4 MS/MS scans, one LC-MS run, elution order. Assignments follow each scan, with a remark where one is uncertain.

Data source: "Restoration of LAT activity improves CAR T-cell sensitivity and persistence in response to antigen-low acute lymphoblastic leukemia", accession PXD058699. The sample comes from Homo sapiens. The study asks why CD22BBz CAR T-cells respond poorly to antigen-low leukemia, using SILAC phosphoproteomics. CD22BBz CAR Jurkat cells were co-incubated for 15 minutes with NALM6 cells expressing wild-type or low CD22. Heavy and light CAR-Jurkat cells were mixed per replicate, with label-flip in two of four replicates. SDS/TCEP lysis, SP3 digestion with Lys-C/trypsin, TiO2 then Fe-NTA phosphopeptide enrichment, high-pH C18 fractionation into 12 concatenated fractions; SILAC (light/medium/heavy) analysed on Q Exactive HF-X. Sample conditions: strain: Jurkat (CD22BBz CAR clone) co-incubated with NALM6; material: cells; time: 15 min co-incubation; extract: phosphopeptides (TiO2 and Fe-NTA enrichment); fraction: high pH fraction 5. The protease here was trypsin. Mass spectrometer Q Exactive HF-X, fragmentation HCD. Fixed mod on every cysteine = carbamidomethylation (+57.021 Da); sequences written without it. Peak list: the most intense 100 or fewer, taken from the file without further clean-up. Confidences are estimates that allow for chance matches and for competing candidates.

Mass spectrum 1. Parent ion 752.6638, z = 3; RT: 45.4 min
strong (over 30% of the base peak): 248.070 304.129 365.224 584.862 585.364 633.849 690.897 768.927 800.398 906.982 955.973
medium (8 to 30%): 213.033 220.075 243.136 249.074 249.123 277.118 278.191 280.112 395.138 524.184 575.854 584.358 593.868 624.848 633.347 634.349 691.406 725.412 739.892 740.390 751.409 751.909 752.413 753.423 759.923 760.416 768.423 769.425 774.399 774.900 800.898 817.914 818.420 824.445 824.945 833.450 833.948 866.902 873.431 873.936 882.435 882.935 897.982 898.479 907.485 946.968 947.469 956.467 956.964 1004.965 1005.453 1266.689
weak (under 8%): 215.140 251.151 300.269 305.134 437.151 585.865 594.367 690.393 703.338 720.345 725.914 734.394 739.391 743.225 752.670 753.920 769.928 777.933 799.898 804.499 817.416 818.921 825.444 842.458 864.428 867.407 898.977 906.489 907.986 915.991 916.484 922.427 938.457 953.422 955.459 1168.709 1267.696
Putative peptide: SCFESS[Phospho]PDPELK[Label:2H(4)]SR[Label:13C(6)]T[Phospho]PSR[Label:13C(6)]
Estimated probability: 0.80
Competing matches: SCFESS[Phospho]PDPELK[Label:2H(4)]S[Phospho]R[Label:13C(6)]TPSR[Label:13C(6)] (prob. 0.15)
Protein: Serine/arginine repetitive matrix protein 2 (SRRM2, Q9UQ35)
Species: Homo sapiens
Peak labels under the best match:
  365.22 y3
  1266.69 y10
  633.85 y10(2+)
  739.89 y12(2+)
  866.90 y14(2+)
  1004.97 y16(2+)
  248.07 b2
  395.14 b3
  524.18 b4
  1168.71 y10-98
  584.86 y10-98(2+)
  624.85 y10-18(2+)
  690.90 y12-98(2+)
  774.40 y13-98(2+)
  817.91 y14-98(2+)
  882.44 y15-98(2+)
  922.43 y15-18(2+)
  955.97 y16-98(2+)
  220.08 a2
  215.14 int. EL-28
  243.14 int. EL
  249.12 int. FE-28
  277.12 int. FE
  437.15 int. CFE
  249.07 b2 13C
  585.36 y10-98(2+) 13C
  585.87 y10-98(2+) 13C2
  634.35 y10(2+) 13C
  740.39 y12(2+) 13C
  774.90 y13-98(2+) 13C
  818.42 y14-98(2+) 13C
  818.92 y14-98(2+) 13C2
  867.41 y14(2+) 13C
  882.94 y15-98(2+) 13C
  956.47 y16-98(2+) 13C
  956.96 y16-98(2+) 13C2
  1267.70 y10 13C

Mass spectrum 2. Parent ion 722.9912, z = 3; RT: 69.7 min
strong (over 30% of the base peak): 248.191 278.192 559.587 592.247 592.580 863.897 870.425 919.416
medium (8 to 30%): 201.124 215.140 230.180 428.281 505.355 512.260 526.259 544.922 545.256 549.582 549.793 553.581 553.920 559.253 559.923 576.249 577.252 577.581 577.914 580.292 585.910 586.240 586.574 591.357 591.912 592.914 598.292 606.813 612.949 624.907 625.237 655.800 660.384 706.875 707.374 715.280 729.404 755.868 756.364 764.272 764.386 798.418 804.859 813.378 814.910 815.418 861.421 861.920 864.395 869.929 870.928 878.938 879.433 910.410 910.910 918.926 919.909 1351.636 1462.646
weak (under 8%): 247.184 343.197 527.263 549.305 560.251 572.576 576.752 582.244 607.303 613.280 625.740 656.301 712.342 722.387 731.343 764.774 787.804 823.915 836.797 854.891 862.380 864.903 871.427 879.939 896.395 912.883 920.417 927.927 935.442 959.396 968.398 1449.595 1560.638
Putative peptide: TLQTDSIDS[Phospho]FETQR[Label:13C(6)]T[Phospho]PR[Label:13C(6)]
Estimated probability: 0.65
Competing matches: TLQTDSIDSFET[Phospho]QR[Label:13C(6)]T[Phospho]PR[Label:13C(6)] (prob. 0.30)
Protein: Retinoblastoma-associated protein (RB1, P06400)
Species: Homo sapiens
Peak labels under the best match:
  278.19 y2
  804.86 y12(2+)
  862.38 y13(2+)
  912.88 y14(2+)
  215.14 b2
  343.20 b3
  854.89 b14(2+)
  598.29 y9-98(2+)
  655.80 y10-98(2+)
  712.34 y11-98(2+)
  755.87 y12-98(2+)
  813.38 y13-98(2+)
  863.90 y14-98(2+)
  927.93 y15-98(2+)
  968.40 y15-17(2+)
  896.40 b15-98(2+)
  656.30 y10-98(2+) 13C
  756.36 y12-98(2+) 13C
  864.40 y14-98(2+) 13C
  864.90 y14-98(2+) 13C2

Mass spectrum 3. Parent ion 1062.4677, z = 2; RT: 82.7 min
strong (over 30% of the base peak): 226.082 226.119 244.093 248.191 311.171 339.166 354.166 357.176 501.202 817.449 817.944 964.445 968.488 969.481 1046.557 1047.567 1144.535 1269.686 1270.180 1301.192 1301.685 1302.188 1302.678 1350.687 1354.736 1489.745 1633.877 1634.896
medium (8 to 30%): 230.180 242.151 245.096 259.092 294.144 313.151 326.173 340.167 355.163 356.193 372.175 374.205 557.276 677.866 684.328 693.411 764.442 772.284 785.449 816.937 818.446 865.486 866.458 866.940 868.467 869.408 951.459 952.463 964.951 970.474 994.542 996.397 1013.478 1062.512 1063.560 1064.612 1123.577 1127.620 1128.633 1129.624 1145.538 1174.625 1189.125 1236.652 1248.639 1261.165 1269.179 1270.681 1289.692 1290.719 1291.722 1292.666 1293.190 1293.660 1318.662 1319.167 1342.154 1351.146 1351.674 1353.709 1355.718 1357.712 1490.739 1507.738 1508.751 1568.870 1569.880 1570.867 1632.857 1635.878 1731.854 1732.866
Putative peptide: EELM[Oxidation]S[Phospho]SDLEETAGSTSIPK[Label:2H(4)]
Estimated probability: 0.65
Competing matches: EELM[Oxidation]SS[Phospho]DLEETAGSTSIPK[Label:2H(4)] (prob. 0.30)
Protein: Nucleolar protein 56 (NOP56, O00567)
Species: Homo sapiens
Peak labels under the best match:
  248.19 y2
  693.41 y7
  764.44 y8
  865.49 y9
  994.54 y10
  1123.58 y11
  1236.65 y12
  259.09 b2
  372.18 b3
  230.18 y2-18
  1507.74 y15-98
  354.17 b3-18
  501.20 b4-18
  1013.48 precursor-98(2+)
  1508.75 y15-98 13C

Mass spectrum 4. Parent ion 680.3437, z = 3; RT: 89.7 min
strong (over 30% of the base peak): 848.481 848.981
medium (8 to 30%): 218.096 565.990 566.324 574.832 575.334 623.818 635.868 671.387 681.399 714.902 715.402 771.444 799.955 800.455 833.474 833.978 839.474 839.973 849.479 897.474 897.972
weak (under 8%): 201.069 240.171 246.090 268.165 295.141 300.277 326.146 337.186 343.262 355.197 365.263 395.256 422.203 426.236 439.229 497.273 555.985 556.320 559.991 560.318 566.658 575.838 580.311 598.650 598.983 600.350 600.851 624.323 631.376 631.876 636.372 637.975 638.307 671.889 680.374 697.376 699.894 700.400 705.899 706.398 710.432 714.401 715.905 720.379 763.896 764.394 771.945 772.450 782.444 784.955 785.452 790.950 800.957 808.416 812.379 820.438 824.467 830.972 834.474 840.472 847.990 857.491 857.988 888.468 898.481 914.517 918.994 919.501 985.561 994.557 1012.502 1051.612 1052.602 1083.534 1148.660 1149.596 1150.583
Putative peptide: NMPGLSAATLASLGGTSS[Phospho]R[Label:13C(6)]R[Label:13C(6)]
Estimated probability: 0.40
Competing matches: NMPGLSAATLASLGGTS[Phospho]SR[Label:13C(6)]R[Label:13C(6)] (prob. 0.35); NMPGLSAATLASLGGT[Phospho]SSR[Label:13C(6)]R[Label:13C(6)] (prob. 0.20)
Protein: Leucine-rich repeat flightless-interacting protein 1 (LRRFIP1, Q32MZ4)
Species: Homo sapiens
Peak labels under the best match:
  343.26 y2
  812.38 y7
  1012.50 y9
  1083.53 y10
  720.38 y14(2+)
  763.90 y15(2+)
  820.44 y16(2+)
  897.47 y18(2+)
  598.65 y18(3+)
  246.09 b2
  714.40 y7-98
  914.52 y9-98
  985.56 y10-98
  600.35 y12-98(2+)
  635.87 y13-98(2+)
  671.39 y14-98(2+)
  714.90 y15-98(2+)
  771.44 y16-98(2+)
  799.96 y17-98(2+)
  848.48 y18-98(2+)
  888.47 y18-18(2+)
  218.10 a2
  268.17 int. PGL
  355.20 int. PGLS
  426.24 int. PGLSA
  497.27 int. PGLSAA
  598.98 y18(3+) 13C
  600.85 y12-98(2+) 13C
  636.37 y13-98(2+) 13C
  671.89 y14-98(2+) 13C
  715.40 y15-98(2+) 13C
  715.91 y15-98(2+) 13C2
  764.39 y15(2+) 13C
  771.95 y16-98(2+) 13C
  772.45 y16-98(2+) 13C2
  800.46 y17-98(2+) 13C
  800.96 y17-98(2+) 13C2
  848.98 y18-98(2+) 13C
  849.48 y18-98(2+) 13C2
  897.97 y18(2+) 13C
  898.48 y18(2+) 13C2